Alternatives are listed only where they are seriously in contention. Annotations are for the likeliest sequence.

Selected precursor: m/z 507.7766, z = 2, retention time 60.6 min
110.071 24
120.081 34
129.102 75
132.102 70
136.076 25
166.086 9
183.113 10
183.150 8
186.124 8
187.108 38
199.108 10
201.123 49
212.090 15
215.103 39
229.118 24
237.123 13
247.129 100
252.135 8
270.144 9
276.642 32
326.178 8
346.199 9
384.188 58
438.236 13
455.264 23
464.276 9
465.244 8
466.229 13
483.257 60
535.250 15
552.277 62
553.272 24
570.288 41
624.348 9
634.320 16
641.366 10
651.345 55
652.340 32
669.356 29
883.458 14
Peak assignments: 132.102 -> y1, 187.108 -> int. VS, 199.108 -> b2, 215.103 -> int. VD, 229.118 -> y2-H2O, 247.129 -> y2, 252.135 -> b3-H2O, 270.144 -> b3, 346.199 -> y3, 384.188 -> b4, 455.264 -> a5, 465.244 -> b5-H2O, 466.229 -> b5-NH3, 483.257 -> b5, 552.277 -> b6-H2O, 570.288 -> b6, 641.366 -> a7, 651.345 -> b7-H2O, 669.356 -> b7, 883.458 -> b9
Peptide: PTANVSVVDL [near certain]
Error: -0.7 ppm | Intensity explained: 61% | Backbone bonds with an ion: 8 of 9 | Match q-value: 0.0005 | Protein match: Glyceraldehyde-3-phosphate dehydrogenase (GAPDH, P04406) | Position in protein: 236-245 | Measured neutral mass: 1013.539 Da

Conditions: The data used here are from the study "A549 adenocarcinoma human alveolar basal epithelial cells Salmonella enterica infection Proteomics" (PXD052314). Organisms in this study: Escherichia coli and Homo sapiens. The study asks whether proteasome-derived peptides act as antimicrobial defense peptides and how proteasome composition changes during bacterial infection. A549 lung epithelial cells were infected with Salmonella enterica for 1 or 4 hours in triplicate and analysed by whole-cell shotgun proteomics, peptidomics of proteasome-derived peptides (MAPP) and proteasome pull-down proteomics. Recorded for this sample: strain: A549; material: cells. Undigested sample; no protease applied. Spectra were acquired by HCD fragmentation; the instrument was Orbitrap Exploris 480.